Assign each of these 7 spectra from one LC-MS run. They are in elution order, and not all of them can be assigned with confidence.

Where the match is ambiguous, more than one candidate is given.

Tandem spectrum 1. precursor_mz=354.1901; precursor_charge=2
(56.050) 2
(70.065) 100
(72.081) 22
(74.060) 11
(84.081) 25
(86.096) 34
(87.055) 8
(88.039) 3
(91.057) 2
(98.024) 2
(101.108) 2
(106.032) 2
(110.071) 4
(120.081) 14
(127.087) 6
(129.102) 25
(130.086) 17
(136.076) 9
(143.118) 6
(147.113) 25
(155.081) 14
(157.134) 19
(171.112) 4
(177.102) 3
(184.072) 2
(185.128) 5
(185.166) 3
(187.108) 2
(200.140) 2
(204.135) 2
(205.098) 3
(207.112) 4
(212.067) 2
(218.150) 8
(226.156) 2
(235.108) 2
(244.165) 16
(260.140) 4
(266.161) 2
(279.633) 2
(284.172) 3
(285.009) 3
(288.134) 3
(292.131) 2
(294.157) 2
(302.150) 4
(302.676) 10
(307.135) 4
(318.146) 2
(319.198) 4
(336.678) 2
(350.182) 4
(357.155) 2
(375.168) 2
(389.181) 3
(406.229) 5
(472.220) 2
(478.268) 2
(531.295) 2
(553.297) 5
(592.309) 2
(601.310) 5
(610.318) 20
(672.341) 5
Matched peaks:
m/z 147.113: y1
m/z 218.150: y2
m/z 319.198: y3
m/z 406.229: y4
m/z 553.297: y5
m/z 610.318: y6
m/z 155.081: b2
m/z 302.150: b3
m/z 389.181: b4
m/z 129.102: y1-H2O
m/z 130.086: y1-NH3
m/z 200.140: y2-H2O
m/z 592.309: y6-H2O
m/z 472.220: b5-H2O
m/z 127.087: a2
m/z 177.102: internal-GF-CO
m/z 205.098: internal-GF
m/z 207.112: internal-FS-CO
m/z 235.108: internal-FS
m/z 292.131: internal-GFS
m/z 70.065: imm P
m/z 74.060: imm T
m/z 84.081: imm K-NH3
m/z 101.108: imm K
m/z 120.081: imm F
Candidates: {"PGFSTAK": "99%"}
Calculated mass: 706.3650 Da
Error: +0.9 ppm
Intensity explained: 59%
Cleavages seen: 6 of 6
Precursor neutral mass: 706.366 Da
Residues whose order the peaks leave open: none

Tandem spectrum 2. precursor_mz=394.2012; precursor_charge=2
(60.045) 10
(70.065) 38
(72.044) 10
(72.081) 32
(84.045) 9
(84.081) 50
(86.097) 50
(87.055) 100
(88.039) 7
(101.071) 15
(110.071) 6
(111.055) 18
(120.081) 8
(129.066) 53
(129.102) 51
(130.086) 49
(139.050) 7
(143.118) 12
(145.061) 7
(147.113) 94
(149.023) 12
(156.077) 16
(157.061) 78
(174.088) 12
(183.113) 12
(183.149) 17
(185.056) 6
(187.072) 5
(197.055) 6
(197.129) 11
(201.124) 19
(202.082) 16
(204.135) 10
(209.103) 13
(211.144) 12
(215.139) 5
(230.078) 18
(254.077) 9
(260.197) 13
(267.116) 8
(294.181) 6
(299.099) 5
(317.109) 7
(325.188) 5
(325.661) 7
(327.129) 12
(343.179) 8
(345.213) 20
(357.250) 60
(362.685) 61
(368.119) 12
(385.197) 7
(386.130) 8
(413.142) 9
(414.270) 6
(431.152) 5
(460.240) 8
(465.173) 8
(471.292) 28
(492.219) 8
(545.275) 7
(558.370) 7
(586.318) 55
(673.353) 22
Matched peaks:
m/z 147.113: y1
m/z 260.197: y2
m/z 357.250: y3
m/z 471.292: y4
m/z 586.318: y5
m/z 673.353: y6
m/z 202.082: b2
m/z 317.109: b3
m/z 431.152: b4
m/z 129.102: y1-H2O
m/z 130.086: y1-NH3
m/z 299.099: b3-H2O
m/z 413.142: b4-H2O
m/z 87.055: a1
m/z 174.088: a2
m/z 385.197: parent-H2O^2
m/z 183.149: internal-PL-CO
m/z 211.144: internal-PL
m/z 230.078: internal-DN
m/z 325.188: internal-NPL
m/z 327.129: internal-DNP
m/z 60.045: imm S
m/z 70.065: imm P
m/z 84.081: imm K-NH3
m/z 86.097: imm L/I
m/z 88.039: imm D
Candidates: {"[Carbamidomethyl]-GSDNPLK": "80%", "none of these": "20%"}
Precursor neutral mass: 786.388 Da

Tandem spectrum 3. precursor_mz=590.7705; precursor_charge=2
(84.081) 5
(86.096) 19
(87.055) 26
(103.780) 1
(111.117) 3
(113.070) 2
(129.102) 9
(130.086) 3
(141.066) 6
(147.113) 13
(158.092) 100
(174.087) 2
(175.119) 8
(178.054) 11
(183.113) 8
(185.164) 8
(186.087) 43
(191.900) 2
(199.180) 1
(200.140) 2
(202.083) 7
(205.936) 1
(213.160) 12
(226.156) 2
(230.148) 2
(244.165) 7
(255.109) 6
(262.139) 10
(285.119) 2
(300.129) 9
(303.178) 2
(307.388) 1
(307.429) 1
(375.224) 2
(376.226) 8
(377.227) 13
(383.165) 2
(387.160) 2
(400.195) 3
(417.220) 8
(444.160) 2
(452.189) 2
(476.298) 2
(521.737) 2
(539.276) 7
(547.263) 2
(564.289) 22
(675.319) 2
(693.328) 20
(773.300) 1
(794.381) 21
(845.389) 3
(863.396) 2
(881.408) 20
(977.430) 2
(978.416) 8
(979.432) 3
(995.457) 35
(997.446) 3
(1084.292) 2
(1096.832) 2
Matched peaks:
m/z 175.119: y1
m/z 303.178: y2
m/z 417.220: y3
m/z 564.289: y4
m/z 693.328: y5
m/z 794.381: y6
m/z 881.408: y7
m/z 995.457: y8
m/z 186.087: b2
m/z 300.129: b3
m/z 387.160: b4
m/z 400.195: y3-NH3
m/z 547.263: y4-NH3
m/z 675.319: y5-H2O
m/z 863.396: y7-H2O
m/z 977.430: y8-H2O
m/z 978.416: y8-NH3
m/z 87.055: a1
m/z 158.092: a2
m/z 174.087: internal-NS-CO
m/z 202.083: internal-NS
Candidates: {"[Carbamidomethyl]-GANSTEFNQR": "70%", "none of these": "30%"}
Precursor neutral mass: 1179.526 Da

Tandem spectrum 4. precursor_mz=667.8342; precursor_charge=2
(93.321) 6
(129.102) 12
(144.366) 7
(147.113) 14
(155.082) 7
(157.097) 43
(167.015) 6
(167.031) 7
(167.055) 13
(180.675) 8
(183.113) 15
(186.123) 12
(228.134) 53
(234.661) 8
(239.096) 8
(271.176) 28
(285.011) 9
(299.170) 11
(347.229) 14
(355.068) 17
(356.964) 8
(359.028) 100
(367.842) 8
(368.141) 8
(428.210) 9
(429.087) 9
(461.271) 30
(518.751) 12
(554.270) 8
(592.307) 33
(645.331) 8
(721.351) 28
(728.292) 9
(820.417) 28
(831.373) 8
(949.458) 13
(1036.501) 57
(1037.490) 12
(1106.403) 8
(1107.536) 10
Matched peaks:
m/z 147.113: y1
m/z 461.271: y3
m/z 592.307: y4
m/z 721.351: y5
m/z 820.417: y6
m/z 949.458: y7
m/z 1036.501: y8
m/z 518.751: y8^2
m/z 1107.536: y9
m/z 554.270: y9^2
m/z 157.097: b2
m/z 228.134: b3
m/z 299.170: b4
m/z 129.102: a2
m/z 271.176: a4
Candidates: {"VGAASEVEMKE[Carbamidomethyl]K": "40%", "VGAASEVEMK[Carbamidomethyl]EK": "35%", "none of these": "25%"}
Precursor neutral mass: 1333.654 Da

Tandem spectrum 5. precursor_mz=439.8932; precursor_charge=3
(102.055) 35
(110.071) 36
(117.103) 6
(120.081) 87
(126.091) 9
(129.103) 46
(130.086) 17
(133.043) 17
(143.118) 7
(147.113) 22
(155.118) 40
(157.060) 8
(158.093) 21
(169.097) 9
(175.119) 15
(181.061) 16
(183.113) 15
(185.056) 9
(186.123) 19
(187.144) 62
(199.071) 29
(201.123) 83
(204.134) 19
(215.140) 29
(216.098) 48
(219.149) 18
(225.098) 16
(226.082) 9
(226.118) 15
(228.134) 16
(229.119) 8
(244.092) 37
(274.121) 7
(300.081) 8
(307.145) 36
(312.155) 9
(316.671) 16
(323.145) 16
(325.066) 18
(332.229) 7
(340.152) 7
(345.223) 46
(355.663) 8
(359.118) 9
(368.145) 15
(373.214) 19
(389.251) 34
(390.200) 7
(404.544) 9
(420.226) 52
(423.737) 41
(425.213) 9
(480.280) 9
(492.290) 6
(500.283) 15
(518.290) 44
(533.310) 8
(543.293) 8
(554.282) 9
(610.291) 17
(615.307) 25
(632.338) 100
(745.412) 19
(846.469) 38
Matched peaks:
m/z 147.113: y1
m/z 332.229: y2
m/z 389.251: y3
m/z 518.290: y4
m/z 632.338: y5
m/z 316.671: y5^2
m/z 745.412: y6
m/z 373.214: y6^2
m/z 846.469: y7
m/z 423.737: y7^2
m/z 480.280: y8^2
m/z 244.092: b2
m/z 359.118: b3
m/z 129.103: y1-H2O
m/z 130.086: y1-NH3
m/z 500.283: y4-H2O
m/z 615.307: y5-NH3
m/z 226.082: b2-H2O
m/z 216.098: a2
m/z 102.055: imm E
Candidates: {"NEDITINEGK[Carbamidomethyl]K": "70%", "none of these": "30%"}
Precursor neutral mass: 1316.658 Da

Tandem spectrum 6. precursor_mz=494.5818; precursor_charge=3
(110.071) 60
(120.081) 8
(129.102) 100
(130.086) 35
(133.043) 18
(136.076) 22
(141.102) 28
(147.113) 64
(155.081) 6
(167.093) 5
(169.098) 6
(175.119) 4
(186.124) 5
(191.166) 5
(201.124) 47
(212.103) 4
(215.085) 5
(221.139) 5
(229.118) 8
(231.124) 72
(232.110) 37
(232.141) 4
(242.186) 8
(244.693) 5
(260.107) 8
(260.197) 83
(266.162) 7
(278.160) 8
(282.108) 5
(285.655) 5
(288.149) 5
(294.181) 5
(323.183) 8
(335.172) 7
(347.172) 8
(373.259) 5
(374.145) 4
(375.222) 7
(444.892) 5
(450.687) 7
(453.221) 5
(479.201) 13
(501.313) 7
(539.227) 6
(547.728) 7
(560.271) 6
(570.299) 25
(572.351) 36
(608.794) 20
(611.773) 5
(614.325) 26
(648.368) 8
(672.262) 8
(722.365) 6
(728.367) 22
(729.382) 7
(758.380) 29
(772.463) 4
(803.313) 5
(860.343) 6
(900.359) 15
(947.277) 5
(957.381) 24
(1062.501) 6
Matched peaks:
m/z 147.113: y1
m/z 260.197: y2
m/z 375.222: y3
m/z 1062.501: y8
m/z 560.271: y9^2
m/z 608.794: y10^2
m/z 266.162: b2
m/z 611.773: b10^2
m/z 129.102: y1-H2O
m/z 130.086: y1-NH3
m/z 242.186: y2-H2O
m/z 212.103: internal-PGG
m/z 110.071: imm H
m/z 133.043: imm C(cam)
m/z 136.076: imm Y
Candidates: {"KHPGGYC[Carbamidomethyl]H[Carbamidomethyl]IDLK": "55%", "[Carbamidomethyl]-KHPGGYC[Carbamidomethyl]HIDLK": "10%", "K[Carbamidomethyl]HPGGYC[Carbamidomethyl]HIDLK": "5%", "none of these": "30%"}
Precursor neutral mass: 1480.724 Da

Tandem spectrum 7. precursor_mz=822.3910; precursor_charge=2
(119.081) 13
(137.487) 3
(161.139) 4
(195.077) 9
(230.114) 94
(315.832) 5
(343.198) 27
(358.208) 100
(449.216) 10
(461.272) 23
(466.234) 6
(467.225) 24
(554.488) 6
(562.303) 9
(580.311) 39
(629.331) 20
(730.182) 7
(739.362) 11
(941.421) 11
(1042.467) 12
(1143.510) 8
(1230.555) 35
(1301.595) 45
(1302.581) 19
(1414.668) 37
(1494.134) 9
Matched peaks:
m/z 461.272: y3
m/z 739.362: y5
m/z 941.421: y7
m/z 1042.467: y8
m/z 1143.510: y9
m/z 1230.555: y10
m/z 1301.595: y11
m/z 1414.668: y12
m/z 230.114: b2
m/z 343.198: b3
Candidates: {"TQIASTTSDYDK[Carbamidomethyl]EK": "40%", "TQIASTTSDYDKE[Carbamidomethyl]K": "35%", "none of these": "25%"}
Precursor neutral mass: 1642.767 Da

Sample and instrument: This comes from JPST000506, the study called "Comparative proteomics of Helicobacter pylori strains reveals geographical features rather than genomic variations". The sample: organism: Helicobacter pylori. Enzyme: trypsin.